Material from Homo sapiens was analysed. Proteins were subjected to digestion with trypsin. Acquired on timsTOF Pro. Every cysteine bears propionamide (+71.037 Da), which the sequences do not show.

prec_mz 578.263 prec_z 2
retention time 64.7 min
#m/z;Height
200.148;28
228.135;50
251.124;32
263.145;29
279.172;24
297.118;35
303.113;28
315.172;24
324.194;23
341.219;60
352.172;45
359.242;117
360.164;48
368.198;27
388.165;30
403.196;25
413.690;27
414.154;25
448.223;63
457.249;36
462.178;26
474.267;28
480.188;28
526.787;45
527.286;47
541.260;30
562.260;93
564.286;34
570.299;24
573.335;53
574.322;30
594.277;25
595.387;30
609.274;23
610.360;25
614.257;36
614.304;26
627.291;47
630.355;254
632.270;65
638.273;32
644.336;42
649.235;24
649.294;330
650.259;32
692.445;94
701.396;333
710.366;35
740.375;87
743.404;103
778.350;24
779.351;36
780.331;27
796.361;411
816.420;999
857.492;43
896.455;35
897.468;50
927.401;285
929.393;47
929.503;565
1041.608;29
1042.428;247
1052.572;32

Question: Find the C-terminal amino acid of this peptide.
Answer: Lysine, written K.

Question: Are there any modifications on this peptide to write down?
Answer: The answer is no.

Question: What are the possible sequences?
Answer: LDMFSNWDK
Estimated probability: 99%

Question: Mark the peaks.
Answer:
ion	m/z
y(3)	448.223
MFSN internal	480.188
y(4)	562.260
y(5)-NH3	632.270
y(5)	649.294
y(6)-H2O	778.350
y(6)	796.361
y(7)	927.401
y(8)	1042.428